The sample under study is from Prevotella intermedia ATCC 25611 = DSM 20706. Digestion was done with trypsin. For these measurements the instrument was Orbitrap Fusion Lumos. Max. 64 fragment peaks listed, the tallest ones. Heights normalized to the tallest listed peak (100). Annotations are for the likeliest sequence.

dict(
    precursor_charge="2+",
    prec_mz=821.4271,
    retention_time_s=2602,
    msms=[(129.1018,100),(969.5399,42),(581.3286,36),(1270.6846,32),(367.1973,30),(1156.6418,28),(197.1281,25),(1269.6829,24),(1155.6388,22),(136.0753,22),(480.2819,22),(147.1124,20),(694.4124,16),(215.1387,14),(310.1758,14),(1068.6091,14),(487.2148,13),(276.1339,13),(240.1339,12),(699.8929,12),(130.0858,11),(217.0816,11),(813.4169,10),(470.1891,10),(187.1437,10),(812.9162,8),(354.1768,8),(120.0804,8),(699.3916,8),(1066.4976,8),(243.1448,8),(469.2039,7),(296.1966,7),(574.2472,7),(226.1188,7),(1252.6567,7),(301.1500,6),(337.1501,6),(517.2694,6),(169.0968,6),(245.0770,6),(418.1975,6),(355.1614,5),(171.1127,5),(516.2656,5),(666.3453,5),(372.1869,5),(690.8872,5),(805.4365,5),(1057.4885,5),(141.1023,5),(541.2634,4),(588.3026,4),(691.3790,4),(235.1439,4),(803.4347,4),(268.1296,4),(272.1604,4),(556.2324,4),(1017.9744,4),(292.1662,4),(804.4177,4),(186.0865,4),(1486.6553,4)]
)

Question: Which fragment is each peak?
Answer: 147.1124: y_1 | 310.1758: y_2 | 367.1973: y_3 | 480.2819: y_4 | 581.3286: y_5 | 694.4124: y_6 | 969.5399: y_8 | 1068.6091: y_9 | 1155.6388: y_10 | 1269.6829: y_11 | 699.3916: y_12^2+ | 245.0770: b_2 | 487.2148: b_4 | 574.2472: b_5 | 129.1018: y_1-H2O | 130.0858: y_1-NH3 | 292.1662: y_2-H2O | 1252.6567: y_11-NH3 | 355.1614: b_3-H2O | 469.2039: b_4-H2O | 470.1891: b_4-NH3 | 556.2324: b_5-H2O | 217.0816: a_2 | 812.9162: precursor-NH3^2+ | 171.1127: int(LG) | 187.1437: int(IT-CO) | 197.1281: int(IT-H2O) | 215.1387: int(IT) | 243.1448: int(KN) | 272.1604: int(TLG) | 276.1339: int(FQ) | 301.1500: int(NSV) | 354.1768: int(EKN-H2O) | 372.1869: int(EKN) | 120.0804: immonium F | 136.0753: immonium Y | 699.8929: y_12^2+ M+1 | 813.4169: precursor-NH3^2+ M+1 | 1156.6418: y_10 M+1 | 1270.6846: y_11 M+1

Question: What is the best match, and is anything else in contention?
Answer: DEKNSVFQITLGYK (near certain)

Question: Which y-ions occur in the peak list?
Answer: y1, y2, y3, y4, y5, y6, y8, y9, y10, y11 and y12.

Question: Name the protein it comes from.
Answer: Outer membrane protein beta-barrel domain-containing protein (CTI18_09685, A0A2G8I6R5), residues 184 to 197; number of other genes with the same peptide: 7.

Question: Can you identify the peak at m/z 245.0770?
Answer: Ion b_2 is the peak at m/z 245.0770: the first 2 residues (DE), charge 1+.

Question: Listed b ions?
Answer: b2, b4 and b5.